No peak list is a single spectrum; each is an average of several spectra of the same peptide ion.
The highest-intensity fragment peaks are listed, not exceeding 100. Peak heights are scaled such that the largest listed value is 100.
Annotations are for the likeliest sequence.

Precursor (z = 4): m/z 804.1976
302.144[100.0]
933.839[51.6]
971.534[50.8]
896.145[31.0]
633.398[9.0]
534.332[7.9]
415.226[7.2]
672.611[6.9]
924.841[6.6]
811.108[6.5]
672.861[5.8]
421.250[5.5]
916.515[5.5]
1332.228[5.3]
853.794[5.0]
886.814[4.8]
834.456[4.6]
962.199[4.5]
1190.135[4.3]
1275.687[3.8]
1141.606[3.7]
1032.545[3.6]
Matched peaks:
y2 +PW: 302.144
y3 +I: 415.226
b4: 421.250
b5 +I: 534.332
b6 +V: 633.398
b9 +PAD: 916.515
b19²⁺: 1032.545
b24³⁺: 834.456
b26³⁺ +GQ: 896.145
b27³⁺ +I: 933.839
b28³⁺ +I: 971.534
Assignment: IHGLIVPADGPHHVQILHEPIGVAGQIIPW
Probability correct: 90%
Mods: none
Formula: C151H233N41O37
Intensity explained: 83%
Order not shown by the fragments: I1-L4, P7-D9, G10-E19, P20-A24, G25-Q26, P29-W30

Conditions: This one is from Zea mays. Tandem mass spectra were obtained by CID.